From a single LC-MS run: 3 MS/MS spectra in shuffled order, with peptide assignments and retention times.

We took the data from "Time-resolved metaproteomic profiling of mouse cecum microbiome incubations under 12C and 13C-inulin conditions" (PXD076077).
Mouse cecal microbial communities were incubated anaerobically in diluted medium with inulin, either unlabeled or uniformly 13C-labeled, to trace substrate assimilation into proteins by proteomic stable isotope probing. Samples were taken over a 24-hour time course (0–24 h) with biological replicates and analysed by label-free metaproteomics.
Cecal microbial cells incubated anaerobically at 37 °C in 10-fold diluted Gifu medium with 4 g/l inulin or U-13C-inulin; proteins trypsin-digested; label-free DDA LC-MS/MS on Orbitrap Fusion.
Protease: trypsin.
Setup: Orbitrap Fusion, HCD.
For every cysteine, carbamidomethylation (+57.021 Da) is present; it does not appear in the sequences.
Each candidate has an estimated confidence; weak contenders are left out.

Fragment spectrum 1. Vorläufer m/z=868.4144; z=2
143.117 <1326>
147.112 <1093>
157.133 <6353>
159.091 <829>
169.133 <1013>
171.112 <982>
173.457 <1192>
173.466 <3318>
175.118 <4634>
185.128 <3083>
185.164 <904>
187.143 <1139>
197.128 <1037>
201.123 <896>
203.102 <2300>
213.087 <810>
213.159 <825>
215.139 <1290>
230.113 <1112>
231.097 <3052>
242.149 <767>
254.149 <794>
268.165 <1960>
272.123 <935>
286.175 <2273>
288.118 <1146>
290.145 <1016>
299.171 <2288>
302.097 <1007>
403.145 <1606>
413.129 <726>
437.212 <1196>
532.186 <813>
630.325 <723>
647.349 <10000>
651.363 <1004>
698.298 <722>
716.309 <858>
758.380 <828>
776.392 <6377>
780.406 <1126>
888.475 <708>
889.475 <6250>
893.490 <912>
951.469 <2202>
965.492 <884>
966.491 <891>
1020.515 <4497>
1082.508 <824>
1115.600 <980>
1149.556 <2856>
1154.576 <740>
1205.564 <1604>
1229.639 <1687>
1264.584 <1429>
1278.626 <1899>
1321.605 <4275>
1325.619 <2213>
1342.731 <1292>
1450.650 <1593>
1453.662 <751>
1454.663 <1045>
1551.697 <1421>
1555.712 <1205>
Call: AITEGDEMIEPLFDR (confidence 0.99)
Matched peaks: 647.349 y5 | 776.392 y6 | 157.133 a2 | 889.475 y7 | 175.118 y1 | 1020.515 y8 | 1321.605 y11 | 185.128 b2 | 231.097 internal TE | 1149.556 y9 | 203.102 internal TE-CO | 286.175 b3 | 268.165 b3-H2O | 403.145 internal TEGD | 1450.650 y12 | 1264.584 y10 | 1551.697 y13 | 215.139 internal IT | 437.212 y3 | 288.118 internal TEG | 187.143 internal IT-CO | 197.128 internal IT-H2O | 290.145 y2 | 302.097 internal EGD | 716.309 b7 | 758.380 y6-H2O | 213.087 internal TE-H2O | 630.325 y5-NH3 | 698.298 b7-H2O
RT: 65.9 min

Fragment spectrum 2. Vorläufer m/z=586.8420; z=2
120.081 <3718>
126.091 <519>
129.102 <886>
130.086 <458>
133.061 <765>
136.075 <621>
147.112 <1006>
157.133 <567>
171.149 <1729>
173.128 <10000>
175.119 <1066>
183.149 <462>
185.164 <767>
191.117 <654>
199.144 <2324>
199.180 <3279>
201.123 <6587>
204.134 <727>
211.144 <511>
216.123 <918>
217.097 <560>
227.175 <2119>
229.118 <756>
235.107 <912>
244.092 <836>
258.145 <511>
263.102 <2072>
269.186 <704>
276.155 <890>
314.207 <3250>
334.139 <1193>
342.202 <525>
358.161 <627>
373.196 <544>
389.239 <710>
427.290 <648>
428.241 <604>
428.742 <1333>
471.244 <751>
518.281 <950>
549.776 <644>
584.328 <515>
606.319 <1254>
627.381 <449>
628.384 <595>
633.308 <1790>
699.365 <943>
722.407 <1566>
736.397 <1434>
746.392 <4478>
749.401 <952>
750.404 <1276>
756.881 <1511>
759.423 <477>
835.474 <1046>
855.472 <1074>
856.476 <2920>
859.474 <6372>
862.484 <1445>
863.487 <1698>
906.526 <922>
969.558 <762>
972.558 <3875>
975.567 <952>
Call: SLILLDEIEK (confidence 0.99)
Matched peaks: 173.128 a2 | 201.123 b2 | 859.474 y7 | 746.392 y6 | 972.558 y8 | 199.180 internal LI-CO | 314.207 b3 | 227.175 internal LI | 633.308 y5 | 147.112 y1 | 518.281 y4 | 276.155 y2 | 129.102 y1-H2O | 229.118 internal LD | 471.244 internal LLDE | 389.239 y3 | 427.290 b4 | 358.161 internal LDE | 342.202 internal LLD | 258.145 y2-H2O | 130.086 y1-NH3
RT: 64.2 min

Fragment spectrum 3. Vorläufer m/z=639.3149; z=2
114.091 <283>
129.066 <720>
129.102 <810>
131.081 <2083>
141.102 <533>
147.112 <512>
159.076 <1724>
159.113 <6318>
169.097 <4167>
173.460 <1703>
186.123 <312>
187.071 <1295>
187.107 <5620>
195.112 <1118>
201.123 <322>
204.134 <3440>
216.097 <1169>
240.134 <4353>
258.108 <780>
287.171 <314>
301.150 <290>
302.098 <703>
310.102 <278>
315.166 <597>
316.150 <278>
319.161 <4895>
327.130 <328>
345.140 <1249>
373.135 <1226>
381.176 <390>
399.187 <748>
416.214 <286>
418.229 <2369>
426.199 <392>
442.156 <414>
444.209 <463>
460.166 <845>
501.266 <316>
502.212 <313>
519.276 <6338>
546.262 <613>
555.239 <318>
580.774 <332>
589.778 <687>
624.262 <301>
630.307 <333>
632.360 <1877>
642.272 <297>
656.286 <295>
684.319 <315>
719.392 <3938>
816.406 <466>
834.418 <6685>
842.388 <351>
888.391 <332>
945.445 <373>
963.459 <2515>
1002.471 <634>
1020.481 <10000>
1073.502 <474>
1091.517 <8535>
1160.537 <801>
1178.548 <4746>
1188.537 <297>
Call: VSAGEDSITVDGK (confidence 0.99)
Matched peaks: 1020.481 y10 | 1091.517 y11 | 834.418 y8 | 519.276 y5 | 159.113 a2 | 187.107 b2 | 319.161 y3 | 1178.548 y12 | 240.134 b3-H2O | 169.097 b2-H2O | 719.392 y7 | 204.134 y2 | 963.459 y9 | 418.229 y4 | 131.081 internal SA-CO | 632.360 y6 | 159.076 internal SA | 187.071 internal GE | 345.140 internal SAGE | 373.135 internal AGED | 216.097 internal SAG | 129.102 y1-H2O | 1160.537 y12-H2O | 258.108 internal AGE | 129.066 internal AG | 302.098 internal GED | 589.778 y12(2+) | 1002.471 y10-H2O | 546.262 y11(2+) | 315.166 b4 | 147.112 y1 | 1073.502 y11-H2O | 816.406 y8-H2O | 444.209 b5 | 426.199 b5-H2O | 945.445 y9-H2O | 842.388 b9-H2O | 630.307 prec-H2O(2+) | 580.774 y12-H2O(2+) | 201.123 internal SI | 501.266 y5-H2O | 287.171 a4 | 186.123 y2-H2O | 301.150 y3-H2O | 416.214 a5 | 316.150 internal DSI
RT: 19.6 min